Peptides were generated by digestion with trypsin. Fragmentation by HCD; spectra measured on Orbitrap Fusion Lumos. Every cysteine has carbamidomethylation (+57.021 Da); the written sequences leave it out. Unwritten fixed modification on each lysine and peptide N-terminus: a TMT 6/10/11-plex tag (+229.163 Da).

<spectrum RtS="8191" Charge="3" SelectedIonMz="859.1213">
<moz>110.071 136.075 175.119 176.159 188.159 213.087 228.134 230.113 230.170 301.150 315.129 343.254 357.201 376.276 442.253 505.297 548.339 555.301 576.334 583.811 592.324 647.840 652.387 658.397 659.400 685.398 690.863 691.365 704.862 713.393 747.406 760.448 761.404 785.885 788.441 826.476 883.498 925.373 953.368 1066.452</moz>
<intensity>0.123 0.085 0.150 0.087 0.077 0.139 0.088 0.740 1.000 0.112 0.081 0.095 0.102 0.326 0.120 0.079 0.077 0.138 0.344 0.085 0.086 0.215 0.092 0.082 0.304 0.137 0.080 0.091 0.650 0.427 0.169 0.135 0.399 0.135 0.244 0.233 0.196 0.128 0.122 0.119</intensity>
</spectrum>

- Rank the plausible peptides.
  FAGAHLGPEGQNLVQEGLVQAPN [high]

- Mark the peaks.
  immonium H (110.071) | y2-17 (213.087) | int. NL (228.134) | y2 (230.113) | tag ion (230.170) | y3 (301.150) | int. EGQ (315.129) | b5^2 (357.201) | b7^2 (442.253) | b3 (505.297) | a4 (548.339) | b9^2 (555.301) | b4 (576.334) | b10^2 (583.811) | b11^2 (647.840) | a5 (685.398) | b12^2 (704.862) | b5 (713.393) | b13^2 (761.404) | b6 (826.476) | b7 (883.498)

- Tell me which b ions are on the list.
  b3, b4, b5, b6, b7, b9, b10, b11, b12 and b13.